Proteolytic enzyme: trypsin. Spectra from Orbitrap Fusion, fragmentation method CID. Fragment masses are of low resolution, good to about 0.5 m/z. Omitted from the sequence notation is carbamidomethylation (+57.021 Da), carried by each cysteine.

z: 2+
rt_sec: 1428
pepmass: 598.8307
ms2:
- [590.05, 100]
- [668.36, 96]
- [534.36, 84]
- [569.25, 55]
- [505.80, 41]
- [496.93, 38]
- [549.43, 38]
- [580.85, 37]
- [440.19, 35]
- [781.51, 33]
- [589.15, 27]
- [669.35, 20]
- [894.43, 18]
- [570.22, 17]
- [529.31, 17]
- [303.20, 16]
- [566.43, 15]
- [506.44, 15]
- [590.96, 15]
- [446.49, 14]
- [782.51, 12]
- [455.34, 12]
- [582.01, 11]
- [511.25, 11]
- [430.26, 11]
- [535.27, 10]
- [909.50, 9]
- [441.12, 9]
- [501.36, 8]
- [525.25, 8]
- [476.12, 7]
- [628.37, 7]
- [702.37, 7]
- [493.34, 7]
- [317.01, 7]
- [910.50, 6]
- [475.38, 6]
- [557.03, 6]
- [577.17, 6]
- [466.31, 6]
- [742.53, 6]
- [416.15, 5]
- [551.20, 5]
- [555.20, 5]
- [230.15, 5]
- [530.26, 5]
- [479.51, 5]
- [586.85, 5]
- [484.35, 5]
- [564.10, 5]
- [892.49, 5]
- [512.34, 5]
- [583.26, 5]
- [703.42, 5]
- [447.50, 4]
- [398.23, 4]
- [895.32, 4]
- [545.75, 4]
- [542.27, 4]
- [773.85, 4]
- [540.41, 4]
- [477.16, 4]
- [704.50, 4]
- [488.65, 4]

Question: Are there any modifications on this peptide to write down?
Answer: No, none.

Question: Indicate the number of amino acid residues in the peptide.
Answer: 10 residues in total.

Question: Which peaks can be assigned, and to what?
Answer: 590.05: parent-18(2+); 668.36: y(5); 569.25: y(4); 505.80: y(8)(2+); 549.43: y(9)(2+); 440.19: y(3); 781.51: y(6); 669.35: y(5) iso1; 894.43: b(8); 570.22: y(4) iso1; 529.31: b(5); 303.20: y(2); 446.49: y(7)-18(2+); 782.51: y(6) iso1; 455.34: y(7)(2+); 511.25: b(5)-18; 909.50: y(7); 441.12: y(3) iso1; 501.36: a(5); 628.37: b(6); 910.50: y(7) iso1; 416.15: b(4); 551.20: y(4)-18; 530.26: b(5) iso1; 892.49: y(7)-17; 398.23: b(4)-18; 895.32: b(8) iso1

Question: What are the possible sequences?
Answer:
#1 VSTQIVEHQR [confident, 99%]

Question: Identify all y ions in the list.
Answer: y2, y3, y4, y5, y6, y7, y8 and y9.

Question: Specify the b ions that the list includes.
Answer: b4, b5, b6 and b8.

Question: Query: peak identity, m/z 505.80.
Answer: Peak at m/z 505.80, assigned y(8)(2+): the last 8 residues (TQIVEHQR), charge 2+.

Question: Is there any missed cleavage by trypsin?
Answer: Missed cleavages: none.